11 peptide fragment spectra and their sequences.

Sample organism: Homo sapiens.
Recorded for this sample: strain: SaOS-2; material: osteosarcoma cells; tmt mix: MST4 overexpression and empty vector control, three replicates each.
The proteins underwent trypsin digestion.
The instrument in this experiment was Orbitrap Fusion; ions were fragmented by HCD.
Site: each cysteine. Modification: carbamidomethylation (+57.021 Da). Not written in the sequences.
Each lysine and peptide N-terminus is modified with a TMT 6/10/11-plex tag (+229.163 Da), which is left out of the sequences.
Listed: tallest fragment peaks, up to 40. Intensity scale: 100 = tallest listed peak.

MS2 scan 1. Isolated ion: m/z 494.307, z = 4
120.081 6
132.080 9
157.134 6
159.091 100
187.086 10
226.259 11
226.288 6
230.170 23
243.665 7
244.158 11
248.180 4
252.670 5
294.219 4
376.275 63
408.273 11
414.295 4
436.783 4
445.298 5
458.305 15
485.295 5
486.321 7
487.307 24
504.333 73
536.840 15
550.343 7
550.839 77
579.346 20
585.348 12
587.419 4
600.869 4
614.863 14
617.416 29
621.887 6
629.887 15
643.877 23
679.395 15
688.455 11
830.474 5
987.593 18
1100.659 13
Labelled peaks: 159.09 (Imm-W), 550.84 (b6++), 504.33 (y2+), 376.28 (y1+), 617.42 (y3+), 487.31 (y2-NH3+), 643.88 (b7++), 230.17 (whole tag), 987.59 (b5+), 679.40 (b8++), 1100.66 (b6+), 688.46 (y4+), 244.16 (y2-NH3++), 408.27 (b3++), 486.32 (y2-H2O+), 485.30 (b5-H2O++), 252.67 (y2++), 294.22 (b1++), 436.78 (b4++)
Ranked matches:
1. KVEGDIWALQK | 99%
Calculated mass: 1973.1918 Da
Residues the ladder does not order: V2-E3

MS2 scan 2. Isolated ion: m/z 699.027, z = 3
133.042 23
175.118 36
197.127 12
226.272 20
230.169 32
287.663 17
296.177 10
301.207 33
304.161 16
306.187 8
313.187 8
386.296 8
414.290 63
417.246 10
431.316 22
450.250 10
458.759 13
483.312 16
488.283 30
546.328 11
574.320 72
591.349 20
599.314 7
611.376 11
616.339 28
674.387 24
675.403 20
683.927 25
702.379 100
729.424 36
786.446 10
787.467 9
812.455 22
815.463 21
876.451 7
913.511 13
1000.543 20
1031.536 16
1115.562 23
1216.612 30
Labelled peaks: 702.38 (b4+), 574.32 (b3+), 414.29 (b2+), 729.42 (y6+), 175.12 (y1+), 301.21 (b1+), 230.17 (whole tag), 488.28 (y4+), 1216.61 (y11-CH4SO+), 616.34 (y5+), 674.39 (a4+), 133.04 (Imm-C(cam)), 1115.56 (y10-CH4SO+), 812.46 (y7-CH4SO+), 815.46 (b5+), 1000.54 (y9-CH4SO+), 1031.54 (b7+), 304.16 (y2+), 913.51 (y8-CH4SO+), 546.33 (a3+), 417.25 (y3+), 787.47 (a5+), 313.19 (LQA internal), 386.30 (a2+), 876.45 (y7+), 599.31 (y5-NH3+)
Ranked matches:
1. ALCQITDSTM(ox)LQAIER | 99%
Calculated mass: 2094.0652 Da
Residues the ladder does not order: T6-D7, S8-T9

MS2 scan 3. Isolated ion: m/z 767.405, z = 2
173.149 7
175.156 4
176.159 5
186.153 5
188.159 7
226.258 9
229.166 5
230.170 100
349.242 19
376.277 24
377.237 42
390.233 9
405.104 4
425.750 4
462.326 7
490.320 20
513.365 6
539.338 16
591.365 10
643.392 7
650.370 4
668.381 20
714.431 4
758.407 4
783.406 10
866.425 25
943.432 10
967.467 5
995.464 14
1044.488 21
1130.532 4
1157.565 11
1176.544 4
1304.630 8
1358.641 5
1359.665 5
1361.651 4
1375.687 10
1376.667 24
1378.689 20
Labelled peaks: 230.17 (whole tag), 377.24 (b1+), 866.43 (b5+), 376.28 (y1+), 1044.49 (y6+), 490.32 (b2+), 668.38 (y3+), 349.24 (a1+), 539.34 (y2+), 995.46 (b6+), 1157.57 (y7+), 943.43 (y5+), 591.37 (b3+), 783.41 (y4+), 462.33 (a2+), 967.47 (a6+), 405.10 (CDE internal), 758.41 (precursor-H2O++), 650.37 (y3-H2O+)
Ranked matches:
1. FLTCDEYK | 99%
Calculated mass: 1532.7951 Da
Residues the ladder does not order: none

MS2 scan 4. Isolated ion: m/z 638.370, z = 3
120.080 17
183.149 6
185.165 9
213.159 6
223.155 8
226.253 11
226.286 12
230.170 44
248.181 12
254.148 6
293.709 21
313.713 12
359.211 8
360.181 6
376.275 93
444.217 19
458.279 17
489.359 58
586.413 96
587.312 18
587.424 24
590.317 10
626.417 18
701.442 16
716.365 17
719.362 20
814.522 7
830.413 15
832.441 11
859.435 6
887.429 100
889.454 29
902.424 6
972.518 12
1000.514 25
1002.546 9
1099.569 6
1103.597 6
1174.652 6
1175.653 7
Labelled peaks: 887.43 (b6+), 586.41 (y3+), 376.28 (y1+), 489.36 (y2+), 230.17 (whole tag), 1000.51 (b7+), 293.71 (y3++), 716.37 (b4+), 458.28 (b2+), 701.44 (y4+), 830.41 (b5+), 972.52 (a7+), 185.17 (IV-CO internal), 359.21 (b1+), 814.52 (y5+), 213.16 (IV internal), 859.44 (a6+), 1099.57 (b8+)
Ranked matches:
1. EVEENGIVLDPLK | 99%
Calculated mass: 1912.0923 Da
Residues the ladder does not order: none

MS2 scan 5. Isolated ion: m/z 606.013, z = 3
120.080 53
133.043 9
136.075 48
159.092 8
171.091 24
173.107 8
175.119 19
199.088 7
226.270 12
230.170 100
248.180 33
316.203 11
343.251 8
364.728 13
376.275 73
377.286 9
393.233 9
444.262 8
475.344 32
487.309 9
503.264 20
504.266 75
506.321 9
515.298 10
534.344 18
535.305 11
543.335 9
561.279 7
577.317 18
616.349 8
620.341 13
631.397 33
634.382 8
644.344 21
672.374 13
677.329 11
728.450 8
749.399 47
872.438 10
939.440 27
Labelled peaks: 230.17 (whole tag), 376.28 (y1+), 120.08 (Imm-F), 136.08 (Imm-Y), 749.40 (b5+), 475.34 (y2+), 535.31 (b3+), 634.38 (b4+)
Ranked matches:
1. GTFVDYQTTVVK | 90%
Calculated mass: 1815.0184 Da
Residues the ladder does not order: G1-F3, Y6-V10

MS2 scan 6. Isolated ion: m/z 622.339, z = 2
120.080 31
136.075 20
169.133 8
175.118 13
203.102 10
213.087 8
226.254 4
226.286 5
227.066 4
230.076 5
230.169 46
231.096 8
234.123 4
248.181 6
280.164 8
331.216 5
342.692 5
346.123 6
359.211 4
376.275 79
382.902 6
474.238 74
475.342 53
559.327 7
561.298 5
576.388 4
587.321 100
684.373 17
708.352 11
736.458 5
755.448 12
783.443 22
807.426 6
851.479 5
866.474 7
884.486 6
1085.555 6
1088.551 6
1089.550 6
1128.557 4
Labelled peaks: 230.17 (whole tag), 120.08 (Imm-F), 136.08 (Imm-Y), 175.12 (y1+), 708.35 (b4+), 807.43 (b5+), 561.30 (b3+)
Ranked matches:
1. MEAFVVYR | 90%
Calculated mass: 1242.6634 Da
Residues the ladder does not order: M1-A3, V6-Y7

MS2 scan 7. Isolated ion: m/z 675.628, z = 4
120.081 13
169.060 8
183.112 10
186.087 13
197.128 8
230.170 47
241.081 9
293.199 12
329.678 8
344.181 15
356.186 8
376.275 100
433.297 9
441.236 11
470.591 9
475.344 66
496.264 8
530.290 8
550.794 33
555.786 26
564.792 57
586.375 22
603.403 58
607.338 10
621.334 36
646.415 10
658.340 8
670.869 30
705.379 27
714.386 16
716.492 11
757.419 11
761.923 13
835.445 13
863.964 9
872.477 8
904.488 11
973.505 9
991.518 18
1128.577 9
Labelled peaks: 376.28 (y1+), 475.34 (y2+), 603.40 (y3+), 564.79 (b7++), 230.17 (whole tag), 621.33 (b8++), 670.87 (b9++), 705.38 (b10-H2O++), 555.79 (b7-H2O++), 586.38 (y3-NH3+), 991.52 (b6+), 714.39 (b10++), 120.08 (Imm-F), 186.09 (GQ internal), 761.92 (b11-H2O++), 835.45 (b12++), 757.42 (b4+), 904.49 (b5+), 716.49 (y4+), 973.51 (b6-H2O+), 863.96 (b13++), 1128.58 (b7+), 329.68 (b3++), 496.26 (b6++), 530.29 (b2+)
Ranked matches:
1. YHQVFSHIVSLEGQEIQVK | 99%
Calculated mass: 2698.4848 Da
Residues the ladder does not order: Y1-H2, L11-E12, Q14-E15

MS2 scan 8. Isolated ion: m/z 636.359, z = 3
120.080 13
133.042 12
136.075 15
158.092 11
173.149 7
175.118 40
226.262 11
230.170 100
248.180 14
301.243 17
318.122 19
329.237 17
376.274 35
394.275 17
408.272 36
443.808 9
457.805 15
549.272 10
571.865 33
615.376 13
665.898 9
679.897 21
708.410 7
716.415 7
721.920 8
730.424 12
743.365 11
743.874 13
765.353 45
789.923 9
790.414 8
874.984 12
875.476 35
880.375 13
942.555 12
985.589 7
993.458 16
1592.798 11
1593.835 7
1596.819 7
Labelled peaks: 230.17 (whole tag), 765.35 (y6+), 175.12 (y1+), 408.27 (b3++), 571.87 (b6++), 679.90 (b8++), 318.12 (y2-NH3+), 301.24 (a1+), 329.24 (b1+), 993.46 (y8+), 457.81 (b4++), 615.38 (b7++), 880.38 (y7+), 133.04 (Imm-C(cam)), 730.42 (b9++), 158.09 (y1-NH3+), 549.27 (y4+), 789.92 (y11++)
Ranked matches:
1. VKEVLDSETLCR | 99%
Calculated mass: 1906.0599 Da
Residues the ladder does not order: K2-E3, L10-C11

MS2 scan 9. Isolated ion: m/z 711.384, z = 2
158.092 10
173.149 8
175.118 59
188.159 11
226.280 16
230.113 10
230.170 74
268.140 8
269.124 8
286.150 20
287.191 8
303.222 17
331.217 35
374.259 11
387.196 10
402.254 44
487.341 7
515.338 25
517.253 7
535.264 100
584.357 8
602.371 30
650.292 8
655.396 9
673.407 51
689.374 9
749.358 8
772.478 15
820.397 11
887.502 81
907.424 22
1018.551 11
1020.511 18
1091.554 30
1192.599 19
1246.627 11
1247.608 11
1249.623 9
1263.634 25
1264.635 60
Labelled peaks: 535.26 (y4+), 887.50 (b7+), 230.17 (whole tag), 175.12 (y1+), 673.41 (b5+), 402.25 (b2+), 331.22 (b1+), 602.37 (b4+), 1091.55 (y10+), 515.34 (b3+), 907.42 (y8+), 286.15 (y2-NH3+), 1020.51 (y9+), 303.22 (a1+), 772.48 (b6+), 820.40 (y7+), 1018.55 (b8+), 374.26 (a2+), 230.11 (TQ internal), 387.20 (y3-NH3+), 158.09 (y1-NH3+), 655.40 (b5-H2O+), 584.36 (b4-H2O+), 650.29 (y5+), 749.36 (y6+), 487.34 (a3+), 517.25 (y4-H2O+)
Ranked matches:
1. TALSAVDMTQR | 99%
Calculated mass: 1420.7547 Da
Residues the ladder does not order: T9-Q10

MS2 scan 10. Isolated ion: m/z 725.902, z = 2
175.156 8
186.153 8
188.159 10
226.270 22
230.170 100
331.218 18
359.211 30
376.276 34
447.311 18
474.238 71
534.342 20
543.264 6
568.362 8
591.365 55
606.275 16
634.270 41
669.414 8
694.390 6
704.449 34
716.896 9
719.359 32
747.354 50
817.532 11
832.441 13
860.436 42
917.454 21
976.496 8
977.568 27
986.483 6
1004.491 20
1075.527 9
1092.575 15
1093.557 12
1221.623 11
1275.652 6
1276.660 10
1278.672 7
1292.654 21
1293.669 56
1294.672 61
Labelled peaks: 230.17 (whole tag), 474.24 (b2+), 591.37 (y4+), 747.35 (b4+), 860.44 (b5+), 634.27 (b3+), 376.28 (y1+), 704.45 (y5+), 719.36 (a4+), 359.21 (b1+), 977.57 (y7+), 917.45 (b6+), 534.34 (y3+), 1004.49 (b7+), 447.31 (y2+), 331.22 (a1+), 606.28 (a3+), 832.44 (a5+), 817.53 (y6+), 1075.53 (b8+), 716.90 (precursor-H2O++), 976.50 (a7+), 986.48 (b7-H2O+)
Ranked matches:
1. EDCLLGSAK | 99%
Calculated mass: 1449.7903 Da
Residues the ladder does not order: none

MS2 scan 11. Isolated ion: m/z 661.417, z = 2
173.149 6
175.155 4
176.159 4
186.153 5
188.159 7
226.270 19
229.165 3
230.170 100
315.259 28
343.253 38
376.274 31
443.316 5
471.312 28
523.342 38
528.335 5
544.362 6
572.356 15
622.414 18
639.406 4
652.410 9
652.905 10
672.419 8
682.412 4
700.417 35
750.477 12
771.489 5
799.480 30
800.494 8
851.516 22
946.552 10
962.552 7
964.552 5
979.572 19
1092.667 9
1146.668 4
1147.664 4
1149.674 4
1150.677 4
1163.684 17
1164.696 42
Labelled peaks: 230.17 (whole tag), 523.34 (y2+), 343.25 (b1+), 700.42 (b4+), 376.27 (y1+), 799.48 (b5+), 471.31 (b2+), 315.26 (a1+), 851.52 (y5+), 979.57 (y6+), 622.41 (y3+), 572.36 (b3+), 946.55 (b6+), 652.91 (precursor-NH3++), 652.41 (precursor-H2O++), 672.42 (a4+), 962.55 (y6-NH3+), 544.36 (a3+), 771.49 (a5+), 443.32 (a2+), 682.41 (b4-H2O+)
Ranked matches:
1. LQTQVFK | 99%
Calculated mass: 1320.8171 Da
Residues the ladder does not order: none